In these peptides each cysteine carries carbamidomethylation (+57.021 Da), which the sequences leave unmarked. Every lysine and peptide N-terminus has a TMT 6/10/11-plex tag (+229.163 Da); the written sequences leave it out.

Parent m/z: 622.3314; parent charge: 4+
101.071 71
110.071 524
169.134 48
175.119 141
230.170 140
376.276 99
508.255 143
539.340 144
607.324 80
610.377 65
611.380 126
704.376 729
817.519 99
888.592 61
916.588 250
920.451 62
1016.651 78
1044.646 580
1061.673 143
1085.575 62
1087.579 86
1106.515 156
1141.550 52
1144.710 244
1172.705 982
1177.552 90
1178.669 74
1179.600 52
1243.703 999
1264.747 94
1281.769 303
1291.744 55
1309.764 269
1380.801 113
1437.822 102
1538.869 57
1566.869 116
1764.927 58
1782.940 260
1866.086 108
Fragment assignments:
175.119: y1
508.255: y4
607.324: y5
704.376: y6
920.451: y8
1106.515: y10
1177.552: y11
817.519: b3
916.588: b4
1044.646: b5
1172.705: b6
1309.764: b7
1380.801: b8
1437.822: b9
1566.869: b10
1782.940: b12
1291.744: b7-H2O
1764.927: b12-H2O
888.592: a4
1016.651: a5
1144.710: a6
1281.769: a7
1538.869: a10
101.071: imm Q
110.071: imm H
230.170: whole tag
Interpretation: EKTVQQHAGETDPVTTMR [99%]
Modified residues: only the fixed ones
Precursor error: -1.4 ppm
Share of listed intensity explained: 73%
Protein: Hydroxyacylglutathione hydrolase, mitochondrial (HAGH, Q16775)
Position in protein: 277-294
Species: Homo sapiens
Stretches of unproven order: E1-T3, T11-D12, T15-M17

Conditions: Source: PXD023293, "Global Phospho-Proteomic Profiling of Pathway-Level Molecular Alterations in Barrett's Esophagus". Organism of origin: Homo sapiens. Recorded for this sample: material: esophageal biopsy; multiplexed: Barrett's esophagus, paired adjacent normal and non-Barrett's control biopsies. Proteins were digested with trypsin. Instrument: Q Exactive HF-X. Where isotope peaks gave a fragment's charge, it was converted to its singly charged m/z.